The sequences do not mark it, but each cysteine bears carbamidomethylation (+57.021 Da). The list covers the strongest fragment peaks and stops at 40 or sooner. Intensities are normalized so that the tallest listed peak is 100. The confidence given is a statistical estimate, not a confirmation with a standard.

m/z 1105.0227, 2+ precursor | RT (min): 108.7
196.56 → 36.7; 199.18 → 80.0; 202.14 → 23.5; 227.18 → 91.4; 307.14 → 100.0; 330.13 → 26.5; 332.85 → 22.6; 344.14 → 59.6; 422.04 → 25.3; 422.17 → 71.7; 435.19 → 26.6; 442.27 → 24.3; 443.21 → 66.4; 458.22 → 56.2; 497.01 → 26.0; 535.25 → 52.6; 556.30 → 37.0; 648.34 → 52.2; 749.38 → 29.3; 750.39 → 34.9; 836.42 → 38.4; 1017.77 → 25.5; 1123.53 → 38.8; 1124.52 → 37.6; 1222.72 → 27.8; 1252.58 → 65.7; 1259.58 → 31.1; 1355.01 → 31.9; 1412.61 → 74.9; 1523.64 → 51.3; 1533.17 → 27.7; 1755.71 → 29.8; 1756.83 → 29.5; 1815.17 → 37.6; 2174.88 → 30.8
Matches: {"ILLDDVQCEGTESTLLDCK": "very strong"}
Formula: C91H153N23O36S2; Theoretical neutral mass: 2208.0290 Da; Protein match: HHIP like 1 (HHIPL1, A0A671XGL2); Measured neutral mass: 2208.031 Da; Order not shown by the fragments: L3-Q7, G10-E12, C18-K19
Interpreted peaks:
a2 199.18
b2 227.18
y2 307.14
int. DDV 330.13
int. LDD 344.14
y3 422.17
int. LDDV 443.21
y4 535.25
y5 648.34
y6 749.38
y7 836.42
y10 1123.53
y11 1252.58
y12 1412.61
y13-NH3 1523.64

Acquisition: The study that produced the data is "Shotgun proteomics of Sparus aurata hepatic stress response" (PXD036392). The origin of the sample is Sparus aurata. The sample: material: liver; trial: net handling; time: 45 days. The digesting enzyme was trypsin. Data were collected on Q Exactive.